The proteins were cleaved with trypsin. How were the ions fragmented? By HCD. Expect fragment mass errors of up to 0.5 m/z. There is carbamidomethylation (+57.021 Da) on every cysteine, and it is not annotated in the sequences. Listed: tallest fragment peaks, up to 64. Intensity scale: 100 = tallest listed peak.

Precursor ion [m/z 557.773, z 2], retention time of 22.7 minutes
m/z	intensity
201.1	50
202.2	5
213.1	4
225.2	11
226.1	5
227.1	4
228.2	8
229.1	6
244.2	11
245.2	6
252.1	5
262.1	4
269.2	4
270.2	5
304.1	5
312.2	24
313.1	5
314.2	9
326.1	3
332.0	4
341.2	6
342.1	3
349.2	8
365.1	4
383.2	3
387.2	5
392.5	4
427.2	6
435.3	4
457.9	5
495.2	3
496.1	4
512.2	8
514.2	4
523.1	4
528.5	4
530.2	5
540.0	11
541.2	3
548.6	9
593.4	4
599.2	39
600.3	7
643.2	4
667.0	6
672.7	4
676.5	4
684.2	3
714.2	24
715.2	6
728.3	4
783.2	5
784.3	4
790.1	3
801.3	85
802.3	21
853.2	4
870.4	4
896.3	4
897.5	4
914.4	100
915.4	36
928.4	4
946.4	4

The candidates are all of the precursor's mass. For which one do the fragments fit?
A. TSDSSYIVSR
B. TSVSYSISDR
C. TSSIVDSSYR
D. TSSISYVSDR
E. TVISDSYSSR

Answer E: TVISDSYSSR.

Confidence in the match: 99%
What each peak is: {"y8": 914.4, "y7": 801.3, "b2": 201.1, "y5": 599.2, "y8 13C": 915.4, "y6": 714.2, "y7 13C": 802.3, "prec-H2O^2+": 548.6, "b3": 314.2, "y4": 512.2, "y5 13C": 600.3, "y6 13C": 715.2, "y7-H2O": 783.2, "y8-H2O": 896.3, "y2": 262.1, "y4-NH3": 495.2, "b4-H2O": 383.2}